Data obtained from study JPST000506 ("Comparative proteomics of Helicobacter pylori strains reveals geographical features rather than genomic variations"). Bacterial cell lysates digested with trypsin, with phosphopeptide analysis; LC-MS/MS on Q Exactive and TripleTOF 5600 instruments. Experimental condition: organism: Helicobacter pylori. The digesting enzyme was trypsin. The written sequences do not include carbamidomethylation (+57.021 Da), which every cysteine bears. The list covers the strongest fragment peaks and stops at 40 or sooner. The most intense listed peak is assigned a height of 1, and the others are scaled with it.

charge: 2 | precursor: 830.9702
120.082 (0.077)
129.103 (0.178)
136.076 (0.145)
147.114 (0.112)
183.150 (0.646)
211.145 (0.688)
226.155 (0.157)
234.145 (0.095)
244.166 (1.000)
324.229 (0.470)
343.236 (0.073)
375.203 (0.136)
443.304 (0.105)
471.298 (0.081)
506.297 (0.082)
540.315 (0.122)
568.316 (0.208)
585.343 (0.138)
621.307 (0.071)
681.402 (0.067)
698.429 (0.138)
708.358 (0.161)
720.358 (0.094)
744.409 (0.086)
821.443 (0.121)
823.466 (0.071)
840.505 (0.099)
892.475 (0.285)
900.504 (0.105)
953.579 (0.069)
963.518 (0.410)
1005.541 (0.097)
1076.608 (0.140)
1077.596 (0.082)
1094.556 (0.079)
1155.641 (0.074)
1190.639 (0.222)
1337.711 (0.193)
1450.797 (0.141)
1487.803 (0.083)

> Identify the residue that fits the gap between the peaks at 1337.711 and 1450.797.
A residue mass of 113.084, that of leucine or isoleucine (L/I), matches the observed gap of 113.086.

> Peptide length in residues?
Residue count: 15.

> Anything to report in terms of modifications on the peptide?
Nope.

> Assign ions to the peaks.
120.082 (immonium F), 129.103 (y1-H2O), 136.076 (immonium Y), 147.114 (y1), 183.150 (a2), 211.145 (b2), 226.155 (y2-H2O), 244.166 (y2), 324.229 (b3), 343.236 (y3), 375.203 (LFN internal), 443.304 (a4), 471.298 (b4), 506.297 (y4), 568.316 (b5-NH3), 585.343 (b5), 681.402 (b6-NH3), 698.429 (b6), 708.358 (y6), 821.443 (y7), 823.466 (b8-NH3), 840.505 (b8), 892.475 (y8), 953.579 (b9), 963.518 (y9), 1076.608 (y10), 1155.641 (b11), 1190.639 (y11), 1337.711 (y12), 1450.797 (y13)

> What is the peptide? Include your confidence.
* PLLFNLAAISDYVPK (prob. 99%)

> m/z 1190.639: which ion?
Assignment for m/z 1190.639: y11, i.e. the last 11 residues (NLAAISDYVPK), charge 1+.

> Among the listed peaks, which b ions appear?
b2, b3, b4, b5, b6, b8, b9 and b11.